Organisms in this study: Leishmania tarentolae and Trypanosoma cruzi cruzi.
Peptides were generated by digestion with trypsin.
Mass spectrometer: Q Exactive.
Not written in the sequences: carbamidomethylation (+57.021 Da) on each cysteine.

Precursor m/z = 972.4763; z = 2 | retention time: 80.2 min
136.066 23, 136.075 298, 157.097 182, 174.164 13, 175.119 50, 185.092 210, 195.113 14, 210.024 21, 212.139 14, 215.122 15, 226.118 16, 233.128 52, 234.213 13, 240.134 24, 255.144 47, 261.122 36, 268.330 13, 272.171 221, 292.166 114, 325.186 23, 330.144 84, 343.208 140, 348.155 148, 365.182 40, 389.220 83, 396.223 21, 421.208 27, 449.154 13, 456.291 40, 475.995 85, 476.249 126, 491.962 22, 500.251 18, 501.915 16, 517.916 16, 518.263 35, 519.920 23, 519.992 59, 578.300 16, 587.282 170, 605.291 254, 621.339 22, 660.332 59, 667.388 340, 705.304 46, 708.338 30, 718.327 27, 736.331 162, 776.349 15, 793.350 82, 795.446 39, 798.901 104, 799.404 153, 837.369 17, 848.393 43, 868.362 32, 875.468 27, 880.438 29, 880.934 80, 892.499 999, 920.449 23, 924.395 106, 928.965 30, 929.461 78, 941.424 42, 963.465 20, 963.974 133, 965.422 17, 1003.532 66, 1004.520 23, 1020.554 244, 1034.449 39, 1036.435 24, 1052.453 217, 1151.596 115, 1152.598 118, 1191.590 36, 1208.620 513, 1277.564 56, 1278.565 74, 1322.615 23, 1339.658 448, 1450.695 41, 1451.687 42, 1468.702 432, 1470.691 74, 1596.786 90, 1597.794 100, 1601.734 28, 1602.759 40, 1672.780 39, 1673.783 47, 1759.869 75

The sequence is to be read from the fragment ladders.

The neutral mass of the precursor (m/z 972.4763, 2+) is 1942.938 Da.

With water plus a proton (19.018) as the starting point, the y ladder from the C-terminus reads:
y1 175.119: +156.101 = R
y2 272.171: +97.052 = P
y3 343.208: +71.037 = A
y4 456.291: +113.083 = L/I
y6 667.388: +211.097 = maybe N + P; order not shown
y7 795.446: +128.058 = Q
y8 892.499: +97.053 = P
y9 1020.554: +128.055 = Q
y10 1151.596: +131.042 = M
y11 1208.620: +57.024 = G
y12 1339.658: +131.038 = M
y13 1468.702: +129.044 = E
y14 1596.786: +128.084 = K
y15 1759.869: +163.083 = Y
Mass difference, last y ion to MH+: 184.08 = maybe P + S; order not shown

b-ion ladder, read starting at the N-terminus, from a single proton (1.007):
b2 185.092: +184.085 = maybe P + S; order not shown
b3 348.155: +163.063 = Y
b4 476.249: +128.094 = K
b5 605.291: +129.042 = E
b6 736.331: +131.040 = M
b7 793.350: +57.019 = G
b8 924.395: +131.045 = M
b9 1052.453: +128.058 = Q
b11 1277.564: +225.111 = maybe P + Q; order not shown
b? 1601.734: +324.170 = a stretch that the mass alone does not identify
b? 1672.780: +71.046 = A
What is left from the last b ion to MH+ less water: 253.15 = maybe P + R; order not shown

Sequence with mass gaps: [184.085]YKEMGMQPQ[211.097]LAPR. L stands for leucine or isoleucine, which have the same mass.

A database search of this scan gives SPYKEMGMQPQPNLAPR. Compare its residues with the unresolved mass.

The gap of 184.085 is SP, calculated 184.085.
The gap of 211.097 is PN, calculated 211.096.
The peptide's calculated mass is 1942.939 Da.

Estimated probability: 0.99
Ion assignments: 136.075 = imm. Y, 157.097 = a2, 175.119 = y1, 185.092 = b2, 226.118 = internal QP, 233.128 = internal PY-CO, 255.144 = y2-NH3, 261.122 = internal PY, 272.171 = y2, 292.166 = internal YK, 325.186 = internal PNL, 330.144 = b3-H2O, 343.208 = y3, 348.155 = b3, 389.220 = internal PYK, 396.223 = internal PNLA, 421.208 = internal YKE, 449.154 = internal EMGM, 456.291 = y4, 476.249 = b4, 518.263 = internal PYKE, 587.282 = b5-H2O, 605.291 = b5, 621.339 = internal PQPNLA, 667.388 = y6, 708.338 = a6, 718.327 = b6-H2O, 736.331 = b6, 793.350 = b7, 795.446 = y7, 798.901 = y14²⁺, 799.404 = y14²⁺ M+1, 875.468 = y8-NH3, 880.438 = y15²⁺, 892.499 = y8, 920.449 = y16-NH3²⁺, 924.395 = b8, 928.965 = y16²⁺, 963.465 = prec-H2O²⁺, 1003.532 = y9-NH3, 1020.554 = y9, 1034.449 = b9-H2O, 1052.453 = b9, 1151.596 = y10, 1152.598 = y10 M+1, 1191.590 = y11-NH3, 1208.620 = y11, 1277.564 = b11, 1278.565 = b11 M+1, 1339.658 = y12, 1450.695 = y13-H2O, 1451.687 = y13-H2O M+1, 1468.702 = y13, 1596.786 = y14, 1597.794 = y14 M+1, 1601.734 = b14, 1672.780 = b15, 1673.783 = b15 M+1, 1759.869 = y15